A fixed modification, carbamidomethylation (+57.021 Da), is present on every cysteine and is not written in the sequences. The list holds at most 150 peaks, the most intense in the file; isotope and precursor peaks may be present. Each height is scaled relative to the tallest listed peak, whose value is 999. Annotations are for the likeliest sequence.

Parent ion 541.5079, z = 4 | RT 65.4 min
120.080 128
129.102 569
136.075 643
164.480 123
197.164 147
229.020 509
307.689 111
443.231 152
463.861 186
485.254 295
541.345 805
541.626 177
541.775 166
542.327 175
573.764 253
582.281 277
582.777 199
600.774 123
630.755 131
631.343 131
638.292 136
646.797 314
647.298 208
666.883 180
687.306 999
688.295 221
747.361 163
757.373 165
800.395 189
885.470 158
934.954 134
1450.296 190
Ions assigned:
imm F 120.080
imm Y 136.075
b8++ 443.231
y3 485.254
b10-NH3++ 573.764
b10++ 582.281
b10++ isotope 582.777
b11-NH3++ 638.292
b11++ 646.797
b11++ isotope 647.298
y5 687.306
y6 800.395
b8 885.470
Putative peptide: KAFTHTAQYDEAISDYFR (90%)
Modified residues: none | Elemental formula: C98H139N25O31 | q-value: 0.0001 | Source protein: Bifunctional purine biosynthesis protein ATIC (ATIC, P31939) | Species: Homo sapiens | Order not shown by the fragments: K1-Q8, Y9-D10, S14-D15, Y16-R18

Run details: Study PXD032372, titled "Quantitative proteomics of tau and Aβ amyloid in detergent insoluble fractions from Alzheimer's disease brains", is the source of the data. Sampled organism(s): Homo sapiens. Sample conditions: material: frontal cortex; clinical group: Alzheimer's disease. The digestion used Lys-N. Fragment spectra were generated by HCD and measured on Orbitrap Eclipse.